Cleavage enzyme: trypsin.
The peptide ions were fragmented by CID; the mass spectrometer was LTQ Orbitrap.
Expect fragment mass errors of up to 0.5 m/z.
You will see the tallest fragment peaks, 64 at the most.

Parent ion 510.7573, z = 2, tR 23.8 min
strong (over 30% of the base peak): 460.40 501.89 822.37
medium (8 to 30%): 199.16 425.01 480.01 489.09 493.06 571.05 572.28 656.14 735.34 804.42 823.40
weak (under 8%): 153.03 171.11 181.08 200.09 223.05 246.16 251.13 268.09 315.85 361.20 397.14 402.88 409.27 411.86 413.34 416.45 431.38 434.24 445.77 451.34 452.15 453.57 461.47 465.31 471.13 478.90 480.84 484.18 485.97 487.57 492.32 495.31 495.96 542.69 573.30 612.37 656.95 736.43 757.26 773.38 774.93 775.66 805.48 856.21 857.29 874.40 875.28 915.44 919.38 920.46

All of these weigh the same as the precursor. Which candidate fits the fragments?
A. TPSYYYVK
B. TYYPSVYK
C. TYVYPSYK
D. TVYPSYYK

A, that is, TPSYYYVK.

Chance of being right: 99%
Assigned peaks:
y3: 409.27
y4: 572.28
y5: 735.34
y6: 822.37
y6^2+: 411.86
y7: 919.38
y7^2+: 460.40
b2: 199.16
b5: 612.37
b7: 874.40
y6-H2O: 804.42
b2-H2O: 181.08
b6-H2O: 757.26
a2: 171.11
precursor-H2O^2+: 501.89
y4 isotope: 573.30
y5 isotope: 736.43
y6-H2O isotope: 805.48
y6 isotope: 823.40
b7 isotope: 875.28
y7 isotope: 920.46